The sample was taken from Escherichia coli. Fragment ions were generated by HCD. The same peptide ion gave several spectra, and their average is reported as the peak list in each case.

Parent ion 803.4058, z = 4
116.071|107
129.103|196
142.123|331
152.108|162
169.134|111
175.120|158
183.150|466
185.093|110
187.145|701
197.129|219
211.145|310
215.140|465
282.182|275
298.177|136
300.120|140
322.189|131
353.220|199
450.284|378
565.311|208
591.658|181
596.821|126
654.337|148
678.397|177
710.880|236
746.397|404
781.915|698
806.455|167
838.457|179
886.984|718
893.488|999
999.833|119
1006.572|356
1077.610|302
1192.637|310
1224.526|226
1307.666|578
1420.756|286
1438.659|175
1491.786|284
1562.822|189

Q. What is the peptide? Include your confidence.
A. LTTDTTSKAESTSDPLAALDDAISQIDKFR, probability 0.99

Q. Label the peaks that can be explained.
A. {"y1": 175.120, "int PL-CO": 183.150, "a2": 187.145, "b2-H2O": 197.129, "int PL": 211.145, "b2": 215.140, "int PLA": 282.182, "b3-H2O": 298.177, "int SDP": 300.120, "y2": 322.189, "int PLAA": 353.220, "y3": 450.284, "y4": 565.311, "y16+++": 591.658, "y10++": 596.821, "y11++": 654.337, "y5": 678.397, "y12++": 710.880, "y13++": 746.397, "y14++": 781.915, "y6": 806.455, "y15++": 838.457, "y16++": 886.984, "y7": 893.488, "y8": 1006.572, "y9": 1077.610, "y10": 1192.637, "y11": 1307.666, "y12": 1420.756, "b14": 1438.659, "y13": 1491.786, "y14": 1562.822}

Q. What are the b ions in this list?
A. b2 and b14.

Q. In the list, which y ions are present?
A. y1, y2, y3, y4, y5, y6, y7, y8, y9, y10, y11, y12, y13, y14, y15 and y16.